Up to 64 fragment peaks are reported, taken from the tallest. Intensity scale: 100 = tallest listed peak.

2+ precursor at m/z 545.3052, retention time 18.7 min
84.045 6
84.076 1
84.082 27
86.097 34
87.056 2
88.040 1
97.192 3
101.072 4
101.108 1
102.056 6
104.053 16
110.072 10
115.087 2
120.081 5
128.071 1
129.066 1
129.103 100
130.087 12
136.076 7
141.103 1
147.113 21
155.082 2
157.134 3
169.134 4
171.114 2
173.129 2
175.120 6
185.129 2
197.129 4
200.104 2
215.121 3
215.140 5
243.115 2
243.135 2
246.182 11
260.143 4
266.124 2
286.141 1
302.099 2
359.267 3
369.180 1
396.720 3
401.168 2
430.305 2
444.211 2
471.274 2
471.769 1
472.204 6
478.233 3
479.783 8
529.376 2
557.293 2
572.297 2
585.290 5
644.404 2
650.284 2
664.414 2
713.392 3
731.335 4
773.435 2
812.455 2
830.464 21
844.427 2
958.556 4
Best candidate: MKGEDVAIVK 0.99
Molecular formula: C47H84N12O15S; Share of listed intensity explained: 74%; Bond coverage: 9 of 9; Protein: Protein disulfide-isomerase (A0A1V0QBC3); Measured neutral mass: 1088.596 Da
Matched peaks: 129.103 is y1-H2O | 86.097 is imm. L/I | 84.082 is imm. K-NH3 | 147.113 is y1 | 830.464 is y8 | 104.053 is imm. M | 130.087 is y1-NH3 | 246.182 is y2 | 479.783 is y9²⁺ | 102.056 is imm. E | 84.045 is imm. E-H2O | 260.143 is b2 | 958.556 is y9 | 731.335 is b7 | 359.267 is y3 | 529.376 is y5 | 471.274 is y9-NH3²⁺ | 430.305 is y4 | 844.427 is b8 | 401.168 is GEDV internal | 812.455 is y8-H2O | 302.099 is GED internal | 644.404 is y6 | 243.115 is b2-NH3 | 773.435 is y7 | 88.040 is imm. D | 101.108 is imm. K | 286.141 is DVA internal

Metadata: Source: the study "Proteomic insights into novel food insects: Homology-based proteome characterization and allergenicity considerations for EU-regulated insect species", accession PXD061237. Conditions of this sample: material: dried whole insect powder. The protein sample was treated with trypsin for digestion. The mass spectrometer used for acquisition was Q Exactive HF.